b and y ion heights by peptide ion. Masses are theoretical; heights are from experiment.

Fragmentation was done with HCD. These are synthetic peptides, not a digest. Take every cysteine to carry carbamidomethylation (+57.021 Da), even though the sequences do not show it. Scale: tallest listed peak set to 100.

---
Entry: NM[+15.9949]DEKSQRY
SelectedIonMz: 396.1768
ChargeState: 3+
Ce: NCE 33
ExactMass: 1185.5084
peakList:
  - mz: 182.081
    intensity: 5
    label: "y1"
  - mz: 262.086
    intensity: 5
    label: "b2"
  - mz: 277.140
    intensity: 3
    label: "y4(2+)"
  - mz: 338.182
    intensity: 18
    label: "y2"
  - mz: 341.188
    intensity: 16
    label: "y5(2+)"
  - mz: 405.709
    intensity: 17
    label: "y6(2+)"
  - mz: 463.222
    intensity: 23
    label: "y7(2+)"
  - mz: 466.241
    intensity: 27
    label: "y3"
  - mz: 536.740
    intensity: 3
    label: "y8(2+)"
  - mz: 553.273
    intensity: 100
    label: "y4"
  - mz: 681.368
    intensity: 19
    label: "y5"
  - mz: 810.410
    intensity: 3
    label: "y6"
  - mz: 925.437
    intensity: 3
    label: "y7"

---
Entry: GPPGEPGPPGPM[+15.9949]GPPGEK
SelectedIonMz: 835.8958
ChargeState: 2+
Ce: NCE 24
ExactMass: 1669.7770
peakList:
  - mz: 147.113
    intensity: 4
    label: "y1"
  - mz: 155.081
    intensity: 18
    label: "b2"
  - mz: 252.134
    intensity: 6
    label: "b3"
  - mz: 276.155
    intensity: 1
    label: "y2"
  - mz: 309.156
    intensity: 6
    label: "b4"
  - mz: 333.177
    intensity: 1
    label: "y3"
  - mz: 430.230
    intensity: 3
    label: "y4"
  - mz: 438.198
    intensity: 100
    label: "b5"
  - mz: 491.737
    intensity: 1
    label: "y10(2+)"
  - mz: 527.282
    intensity: 7
    label: "y5"
  - mz: 535.251
    intensity: 4
    label: "b6"
  - mz: 540.263
    intensity: 8
    label: "y11(2+)"
  - mz: 568.774
    intensity: 2
    label: "y12(2+)"
  - mz: 584.304
    intensity: 7
    label: "y6"
  - mz: 592.273
    intensity: 13
    label: "b7"
  - mz: 617.300
    intensity: 62
    label: "y13(2+)"
  - mz: 681.822
    intensity: 3
    label: "y14(2+)"
  - mz: 689.325
    intensity: 3
    label: "b8"
  - mz: 731.339
    intensity: 1
    label: "y7"
  - mz: 758.859
    intensity: 22
    label: "y16(2+)"
  - mz: 786.378
    intensity: 1
    label: "b9"
  - mz: 807.385
    intensity: 13
    label: "y17(2+)"
  - mz: 828.392
    intensity: 6
    label: "y8"
  - mz: 843.400
    intensity: 4
    label: "b10"
  - mz: 885.413
    intensity: 2
    label: "y9"
  - mz: 940.452
    intensity: 1
    label: "b11"
  - mz: 982.466
    intensity: 5
    label: "y10"
  - mz: 1079.519
    intensity: 14
    label: "y11"
  - mz: 1087.488
    intensity: 6
    label: "b12"
  - mz: 1136.541
    intensity: 5
    label: "y12"
  - mz: 1144.509
    intensity: 4
    label: "b13"
  - mz: 1233.593
    intensity: 97
    label: "y13"
  - mz: 1241.562
    intensity: 1
    label: "b14"
  - mz: 1338.615
    intensity: 1
    label: "b15"
  - mz: 1362.636
    intensity: 2
    label: "y14"
  - mz: 1395.636
    intensity: 1
    label: "b16"
  - mz: 1419.657
    intensity: 5
    label: "y15"
  - mz: 1516.710
    intensity: 21
    label: "y16"
  - mz: 1524.679
    intensity: 3
    label: "b17"

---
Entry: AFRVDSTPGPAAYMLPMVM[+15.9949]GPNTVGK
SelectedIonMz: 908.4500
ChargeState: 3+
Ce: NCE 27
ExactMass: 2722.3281
peakList:
  - mz: 147.113
    intensity: 3
    label: "y1"
  - mz: 204.134
    intensity: 15
    label: "y2"
  - mz: 303.203
    intensity: 4
    label: "y3"
  - mz: 375.214
    intensity: 2
    label: "b3"
  - mz: 404.250
    intensity: 2
    label: "y4"
  - mz: 459.739
    intensity: 2
    label: "y9(2+)"
  - mz: 466.235
    intensity: 2
    label: "b9(2+)"
  - mz: 514.762
    intensity: 4
    label: "b10(2+)"
  - mz: 525.260
    intensity: 1
    label: "y10(2+)"
  - mz: 550.280
    intensity: 18
    label: "b11(2+)"
  - mz: 573.786
    intensity: 61
    label: "y11(2+)"
  - mz: 585.799
    intensity: 45
    label: "b12(2+)"
  - mz: 589.309
    intensity: 4
    label: "b5"
  - mz: 615.346
    intensity: 5
    label: "y6"
  - mz: 630.328
    intensity: 12
    label: "y12(2+)"
  - mz: 667.330
    intensity: 47
    label: "b13(2+)"
  - mz: 672.367
    intensity: 18
    label: "y7"
  - mz: 676.341
    intensity: 3
    label: "b6"
  - mz: 695.848
    intensity: 3
    label: "y13(2+)"
  - mz: 732.851
    intensity: 20
    label: "b14(2+)"
  - mz: 777.380
    intensity: 18
    label: "y14(2+)"
  - mz: 777.389
    intensity: 18
    label: "b7"
  - mz: 789.393
    intensity: 15
    label: "b15(2+)"
  - mz: 819.403
    intensity: 14
    label: "y8"
  - mz: 837.919
    intensity: 1
    label: "b16(2+)"
  - mz: 848.417
    intensity: 1
    label: "y16(2+)"
  - mz: 874.442
    intensity: 2
    label: "b8"
  - mz: 903.439
    intensity: 4
    label: "b17(2+)"
  - mz: 918.471
    intensity: 8
    label: "y9"
  - mz: 931.463
    intensity: 6
    label: "b9"
  - mz: 973.980
    intensity: 2
    label: "y19(2+)"
  - mz: 1028.516
    intensity: 5
    label: "b10"
  - mz: 1049.512
    intensity: 5
    label: "y10"
  - mz: 1099.553
    intensity: 7
    label: "b11"
  - mz: 1146.565
    intensity: 100
    label: "y11"
  - mz: 1170.590
    intensity: 18
    label: "b12"
  - mz: 1259.649
    intensity: 13
    label: "y12"
  - mz: 1333.654
    intensity: 8
    label: "b13"
  - mz: 1390.689
    intensity: 6
    label: "y13"
  - mz: 1464.694
    intensity: 12
    label: "b14"
  - mz: 1553.752
    intensity: 2
    label: "y14"
  - mz: 1577.778
    intensity: 19
    label: "b15"

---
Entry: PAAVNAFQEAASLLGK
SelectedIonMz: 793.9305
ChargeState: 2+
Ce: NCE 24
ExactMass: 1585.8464
peakList:
  - mz: 147.113
    intensity: 10
    label: "y1"
  - mz: 169.097
    intensity: 39
    label: "b2"
  - mz: 204.134
    intensity: 55
    label: "y2"
  - mz: 240.134
    intensity: 91
    label: "b3"
  - mz: 317.218
    intensity: 40
    label: "y3"
  - mz: 339.203
    intensity: 91
    label: "b4"
  - mz: 430.302
    intensity: 16
    label: "y4"
  - mz: 453.246
    intensity: 29
    label: "b5"
  - mz: 517.334
    intensity: 26
    label: "y5"
  - mz: 524.283
    intensity: 46
    label: "b6"
  - mz: 532.293
    intensity: 1
    label: "y10(2+)"
  - mz: 588.372
    intensity: 19
    label: "y6"
  - mz: 624.833
    intensity: 5
    label: "y12(2+)"
  - mz: 659.409
    intensity: 24
    label: "y7"
  - mz: 671.351
    intensity: 20
    label: "b7"
  - mz: 674.367
    intensity: 3
    label: "y13(2+)"
  - mz: 709.886
    intensity: 9
    label: "y14(2+)"
  - mz: 745.404
    intensity: 8
    label: "y15(2+)"
  - mz: 788.451
    intensity: 37
    label: "y8"
  - mz: 799.410
    intensity: 13
    label: "b8"
  - mz: 916.510
    intensity: 44
    label: "y9"
  - mz: 928.452
    intensity: 12
    label: "b9"
  - mz: 999.489
    intensity: 9
    label: "b10"
  - mz: 1063.578
    intensity: 77
    label: "y10"
  - mz: 1070.526
    intensity: 12
    label: "b11"
  - mz: 1134.615
    intensity: 42
    label: "y11"
  - mz: 1157.559
    intensity: 8
    label: "b12"
  - mz: 1248.658
    intensity: 100
    label: "y12"
  - mz: 1270.643
    intensity: 5
    label: "b13"
  - mz: 1347.727
    intensity: 25
    label: "y13"
  - mz: 1383.727
    intensity: 11
    label: "b14"
  - mz: 1418.764
    intensity: 20
    label: "y14"
  - mz: 1440.748
    intensity: 2
    label: "b15"
  - mz: 1489.801
    intensity: 5
    label: "y15"

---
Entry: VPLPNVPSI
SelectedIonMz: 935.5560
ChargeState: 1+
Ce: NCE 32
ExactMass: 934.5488
peakList:
  - mz: 132.102
    intensity: 1
    label: "y1"
  - mz: 197.128
    intensity: 31
    label: "b2"
  - mz: 219.134
    intensity: 7
    label: "y2"
  - mz: 310.213
    intensity: 21
    label: "b3"
  - mz: 316.187
    intensity: 100
    label: "y3"
  - mz: 407.265
    intensity: 9
    label: "b4"
  - mz: 415.255
    intensity: 22
    label: "y4"
  - mz: 521.308
    intensity: 94
    label: "b5"
  - mz: 529.298
    intensity: 1
    label: "y5"
  - mz: 620.377
    intensity: 87
    label: "b6"
  - mz: 626.351
    intensity: 58
    label: "y6"
  - mz: 717.429
    intensity: 2
    label: "b7"
  - mz: 739.435
    intensity: 7
    label: "y7"
  - mz: 804.461
    intensity: 2
    label: "b8"
  - mz: 836.488
    intensity: 7
    label: "y8"

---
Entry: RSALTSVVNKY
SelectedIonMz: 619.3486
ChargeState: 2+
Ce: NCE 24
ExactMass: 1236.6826
peakList:
  - mz: 182.081
    intensity: 5
    label: "y1"
  - mz: 308.674
    intensity: 1
    label: "b6(2+)"
  - mz: 310.176
    intensity: 35
    label: "y2"
  - mz: 315.178
    intensity: 1
    label: "b3"
  - mz: 358.208
    intensity: 8
    label: "b7(2+)"
  - mz: 407.743
    intensity: 10
    label: "b8(2+)"
  - mz: 424.219
    intensity: 27
    label: "y3"
  - mz: 428.262
    intensity: 6
    label: "b4"
  - mz: 464.764
    intensity: 2
    label: "b9(2+)"
  - mz: 523.287
    intensity: 10
    label: "y4"
  - mz: 528.812
    intensity: 12
    label: "b10(2+)"
  - mz: 529.309
    intensity: 15
    label: "b5"
  - mz: 616.341
    intensity: 15
    label: "b6"
  - mz: 622.356
    intensity: 2
    label: "y5"
  - mz: 709.388
    intensity: 2
    label: "y6"
  - mz: 715.410
    intensity: 65
    label: "b7"
  - mz: 810.436
    intensity: 1
    label: "y7"
  - mz: 814.478
    intensity: 100
    label: "b8"
  - mz: 928.521
    intensity: 72
    label: "b9"
  - mz: 1056.616
    intensity: 4
    label: "b10"
  - mz: 1081.589
    intensity: 1
    label: "y10"